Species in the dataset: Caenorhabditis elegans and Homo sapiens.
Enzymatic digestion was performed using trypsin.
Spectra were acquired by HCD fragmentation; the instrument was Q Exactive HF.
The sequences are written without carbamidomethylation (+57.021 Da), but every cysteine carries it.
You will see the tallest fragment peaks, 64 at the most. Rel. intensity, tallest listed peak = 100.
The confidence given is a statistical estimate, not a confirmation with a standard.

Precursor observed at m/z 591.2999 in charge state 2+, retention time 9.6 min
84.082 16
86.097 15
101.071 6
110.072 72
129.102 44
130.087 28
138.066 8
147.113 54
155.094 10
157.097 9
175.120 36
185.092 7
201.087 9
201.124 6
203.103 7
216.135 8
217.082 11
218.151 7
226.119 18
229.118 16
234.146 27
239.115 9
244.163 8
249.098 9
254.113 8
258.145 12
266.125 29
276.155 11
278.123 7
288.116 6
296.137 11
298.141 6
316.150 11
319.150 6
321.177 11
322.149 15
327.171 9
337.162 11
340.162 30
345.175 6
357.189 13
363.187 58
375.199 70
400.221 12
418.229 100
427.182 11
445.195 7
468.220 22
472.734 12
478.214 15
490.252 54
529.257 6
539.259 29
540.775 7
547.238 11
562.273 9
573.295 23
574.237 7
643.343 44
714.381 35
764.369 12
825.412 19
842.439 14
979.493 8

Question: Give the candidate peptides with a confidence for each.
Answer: TTHQAPQPSSK (confident)

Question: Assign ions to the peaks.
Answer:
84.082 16 imm(K-NH3)
86.097 15 none
101.071 6 imm(Q)
110.072 72 imm(H)
129.102 44 y1-H2O
130.087 28 y1-NH3
138.066 8 none
147.113 54 y1
155.094 10 none
157.097 9 none
175.120 36 none
185.092 7 b2-H2O
201.087 9 none
201.124 6 none
203.103 7 b2
216.135 8 y2-H2O
217.082 11 none
218.151 7 none
226.119 18 internal-PQ
229.118 16 none
234.146 27 y2
239.115 9 internal-TH
244.163 8 none
249.098 9 none
254.113 8 none
258.145 12 none
266.125 29 internal-HQ
276.155 11 none
278.123 7 none
288.116 6 none
296.137 11 none
298.141 6 none
316.150 11 none
319.150 6 none
321.177 11 y3
322.149 15 b3-H2O
327.171 9 none
337.162 11 internal-HQA
340.162 30 b3
345.175 6 none
357.189 13 none
363.187 58 none
375.199 70 none
400.221 12 y4-H2O
418.229 100 y4
427.182 11 none
445.195 7 none
468.220 22 b4
472.734 12 none
478.214 15 none
490.252 54 y9++
529.257 6 y5-NH3
539.259 29 b5
540.775 7 y10++
547.238 11 none
562.273 9 none
573.295 23 none
574.237 7 none
643.343 44 y6
714.381 35 y7
764.369 12 b7
825.412 19 y8-NH3
842.439 14 y8
979.493 8 y9

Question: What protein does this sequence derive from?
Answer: Lipoamide acyltransferase component of branched-chain alpha-keto acid dehydrogenase complex, mitochondrial (dbt-1, Q23571, Caenorhabditis elegans), residues 199 to 209.

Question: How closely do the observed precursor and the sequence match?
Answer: The deviation from the calculated m/z of 591.2991 is +1.4 ppm.

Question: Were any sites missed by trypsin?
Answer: Missed sites: 0.

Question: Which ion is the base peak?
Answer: At m/z 418.229: y4, corresponding to the last 4 residues (PSSK), charge 1+.